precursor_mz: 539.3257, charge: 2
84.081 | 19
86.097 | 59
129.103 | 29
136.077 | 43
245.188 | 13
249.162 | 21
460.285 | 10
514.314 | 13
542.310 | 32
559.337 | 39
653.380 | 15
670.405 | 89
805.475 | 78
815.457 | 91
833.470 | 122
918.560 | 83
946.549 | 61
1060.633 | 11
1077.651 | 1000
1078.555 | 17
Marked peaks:
  84.081 immonium K-17
  86.097 immonium L/I
  136.077 immonium Y
  245.188 y2
  514.314 a5
  542.310 b5
  653.380 b6-17
  670.405 b6
  805.475 a7
  815.457 b7-18
  833.470 b7
  918.560 a8
  946.549 b8
  1077.651 p
Rank 1: RQLGSKYIL [0.65]; else NKNKGKYIL [0.30]

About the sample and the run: The sample comes from Homo sapiens. Conditions of this sample: run type: fraction series; strain: SK-N-MC expressing HLA-A*02:01; material: cells; health: Ewing sarcoma; treatment: untreated; extract: HLA class I peptides (bb7.2 immunoprecipitation); fraction: 10. Digestion enzyme: none used. The spectra were recorded on Orbitrap Fusion.